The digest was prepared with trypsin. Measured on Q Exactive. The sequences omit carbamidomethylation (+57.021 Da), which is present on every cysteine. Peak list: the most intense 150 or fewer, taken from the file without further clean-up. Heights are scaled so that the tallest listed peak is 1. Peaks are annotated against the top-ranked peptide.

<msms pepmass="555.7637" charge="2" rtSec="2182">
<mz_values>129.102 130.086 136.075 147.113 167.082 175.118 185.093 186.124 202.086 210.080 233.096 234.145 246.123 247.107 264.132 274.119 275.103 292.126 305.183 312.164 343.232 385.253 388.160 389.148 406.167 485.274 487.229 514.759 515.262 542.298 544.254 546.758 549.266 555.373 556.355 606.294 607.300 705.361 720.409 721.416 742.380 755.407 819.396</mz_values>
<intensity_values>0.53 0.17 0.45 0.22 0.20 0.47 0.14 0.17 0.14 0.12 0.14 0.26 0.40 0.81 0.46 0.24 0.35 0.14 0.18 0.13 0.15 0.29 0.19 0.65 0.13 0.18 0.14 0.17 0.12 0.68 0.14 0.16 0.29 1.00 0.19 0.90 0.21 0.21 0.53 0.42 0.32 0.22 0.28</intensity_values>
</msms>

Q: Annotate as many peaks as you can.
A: 147.113 y1 +K | 234.145 y2 +S | 305.183 y3 +A | 549.266 y5 +PM(+15.99) | 606.294 y6 +G | 705.361 y7 +V | 819.396 y8 +N | 292.126 b2 +QY | 406.167 b3 +N | 129.102 y1-H2O | 130.086 y1-NH3 | 485.274 y5-CH4SO | 755.407 y8-CH4SO | 274.119 b2-H2O | 275.103 b2-NH3 | 388.160 b3-H2O | 389.148 b3-NH3 | 487.229 b4-H2O | 544.254 b5-H2O | 264.132 a2 | 546.758 precursor-H2O(2+) | 136.075 immonium Y | 607.300 y6 isotope

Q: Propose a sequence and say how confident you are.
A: QYNVGPM(+15.99)ASK [99%]

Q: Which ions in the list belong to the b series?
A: b2 and b3.

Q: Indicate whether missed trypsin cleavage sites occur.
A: None were missed.

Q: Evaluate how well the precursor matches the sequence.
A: -4.2 ppm, based on a calculated m/z of 555.7660.

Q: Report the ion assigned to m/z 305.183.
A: m/z 305.183 is due to y3, that is, the last 3 residues (ASK), charge 1+.